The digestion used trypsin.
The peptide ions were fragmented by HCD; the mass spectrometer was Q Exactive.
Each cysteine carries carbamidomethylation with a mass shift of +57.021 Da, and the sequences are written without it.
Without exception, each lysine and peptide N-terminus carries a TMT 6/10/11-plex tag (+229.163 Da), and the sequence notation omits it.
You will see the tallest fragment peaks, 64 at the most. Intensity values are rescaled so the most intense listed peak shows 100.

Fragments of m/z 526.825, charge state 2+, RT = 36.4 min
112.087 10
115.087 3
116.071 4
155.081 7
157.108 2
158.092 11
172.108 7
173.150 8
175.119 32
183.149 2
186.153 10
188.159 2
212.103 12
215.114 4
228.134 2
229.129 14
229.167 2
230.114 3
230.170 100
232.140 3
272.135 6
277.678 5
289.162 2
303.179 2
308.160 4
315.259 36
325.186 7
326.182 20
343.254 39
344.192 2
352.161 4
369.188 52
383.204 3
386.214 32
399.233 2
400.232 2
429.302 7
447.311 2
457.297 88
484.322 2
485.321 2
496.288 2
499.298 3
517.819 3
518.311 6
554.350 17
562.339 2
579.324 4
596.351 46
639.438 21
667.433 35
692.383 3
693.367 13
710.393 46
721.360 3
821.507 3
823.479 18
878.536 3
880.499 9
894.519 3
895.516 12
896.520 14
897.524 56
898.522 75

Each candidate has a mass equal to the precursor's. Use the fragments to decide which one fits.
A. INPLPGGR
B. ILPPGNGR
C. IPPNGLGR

Answer: A

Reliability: 0.99
Fragment assignments: 230.17 (cleaved tag); 457.30 (b2); 369.19 (y4-NH3); 596.35 (y6); 710.39 (y7); 343.25 (b1); 315.26 (a1); 667.43 (b4); 175.12 (y1); 386.21 (y4); 639.44 (a4); 554.35 (b3); 693.37 (y7-NH3); 212.10 (int(NP)); 158.09 (y1-NH3); 112.09 (R-NH3 immonium); 155.08 (int(PG)); 429.30 (a2); 325.19 (int(NPL)); 272.14 (y3-NH3); 518.31 (precursor-NH3++); 579.32 (y6-NH3); 215.11 (y2-NH3); 821.51 (b6); 517.82 (precursor-H2O++); 878.54 (b7); 499.30 (y5); 232.14 (y2); 157.11 (y1-H2O); 289.16 (y3)